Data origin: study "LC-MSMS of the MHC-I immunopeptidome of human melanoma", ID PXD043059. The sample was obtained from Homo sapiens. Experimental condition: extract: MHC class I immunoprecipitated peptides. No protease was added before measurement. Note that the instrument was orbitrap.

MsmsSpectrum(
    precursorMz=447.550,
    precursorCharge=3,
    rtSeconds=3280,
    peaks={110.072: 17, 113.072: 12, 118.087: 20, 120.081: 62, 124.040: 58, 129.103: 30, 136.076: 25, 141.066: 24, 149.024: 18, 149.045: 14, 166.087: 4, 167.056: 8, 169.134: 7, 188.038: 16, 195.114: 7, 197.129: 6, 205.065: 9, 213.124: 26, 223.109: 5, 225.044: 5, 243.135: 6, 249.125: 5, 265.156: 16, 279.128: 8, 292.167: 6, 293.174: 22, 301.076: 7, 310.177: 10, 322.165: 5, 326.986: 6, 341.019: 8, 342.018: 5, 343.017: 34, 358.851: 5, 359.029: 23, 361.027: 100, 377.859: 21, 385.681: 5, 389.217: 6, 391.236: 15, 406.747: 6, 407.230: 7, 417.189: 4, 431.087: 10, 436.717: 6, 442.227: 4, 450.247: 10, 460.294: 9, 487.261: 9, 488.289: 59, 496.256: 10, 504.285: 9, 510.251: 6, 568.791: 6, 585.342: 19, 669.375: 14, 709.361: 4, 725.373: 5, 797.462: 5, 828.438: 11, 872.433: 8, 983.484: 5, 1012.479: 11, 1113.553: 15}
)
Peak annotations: 118.087: y1 | 265.156: y2 | 487.261: y9++ | 568.791: y10++ | 205.065: b2 | 141.066: b2-CH4SO | 110.072: imm(H) | 120.081: imm(F) | 136.076: imm(Y)
ID: GM[Oxidation]YSGHGKLEFV
Posterior probability: 90%
Modified residues: oxidation on M2 | Molecular formula: C60H89N15O18S | Protein match: BMP and activin membrane-bound inhibitor homolog (BAMBI, Q13145)